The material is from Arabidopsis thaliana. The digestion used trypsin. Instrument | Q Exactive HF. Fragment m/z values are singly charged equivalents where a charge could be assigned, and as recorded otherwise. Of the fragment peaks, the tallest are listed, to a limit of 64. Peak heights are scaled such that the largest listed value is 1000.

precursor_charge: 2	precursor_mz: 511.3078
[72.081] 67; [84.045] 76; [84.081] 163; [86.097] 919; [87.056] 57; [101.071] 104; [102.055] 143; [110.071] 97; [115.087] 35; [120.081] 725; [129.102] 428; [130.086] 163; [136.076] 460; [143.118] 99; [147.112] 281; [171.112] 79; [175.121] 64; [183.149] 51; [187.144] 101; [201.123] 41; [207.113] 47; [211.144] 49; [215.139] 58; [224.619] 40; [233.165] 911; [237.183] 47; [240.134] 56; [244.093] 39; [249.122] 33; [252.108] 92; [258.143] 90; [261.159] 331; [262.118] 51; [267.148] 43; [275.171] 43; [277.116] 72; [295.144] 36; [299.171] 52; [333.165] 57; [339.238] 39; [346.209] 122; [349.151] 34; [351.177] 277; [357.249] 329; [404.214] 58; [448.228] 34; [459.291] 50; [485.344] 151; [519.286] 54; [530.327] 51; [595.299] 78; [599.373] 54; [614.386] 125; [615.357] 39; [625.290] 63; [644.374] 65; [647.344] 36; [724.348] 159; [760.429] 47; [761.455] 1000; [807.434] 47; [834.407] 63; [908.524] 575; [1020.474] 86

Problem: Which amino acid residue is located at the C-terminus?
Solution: Lysine (K).

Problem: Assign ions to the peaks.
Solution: 84.045 = imm E-H2O; 84.081 = imm K-NH3; 86.097 = imm L/I; 102.055 = imm E; 120.081 = imm F; 129.102 = y(1)-H2O; 130.086 = y(1)-NH3; 147.112 = y(1); 183.149 = int(PI-CO); 211.144 = int(PI); 233.165 = a(2); 240.134 = int(EK-H2O); 249.122 = int(FE-CO); 258.143 = int(EK); 261.159 = b(2); 267.148 = int(FF-CO); 277.116 = int(FE); 295.144 = int(FF); 339.238 = y(3)-H2O; 357.249 = y(3); 485.344 = y(4); 614.386 = y(5); 761.455 = y(6); 908.524 = y(7)

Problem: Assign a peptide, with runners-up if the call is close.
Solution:
- LFFEKPIK (prob. 0.99)

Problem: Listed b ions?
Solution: b2.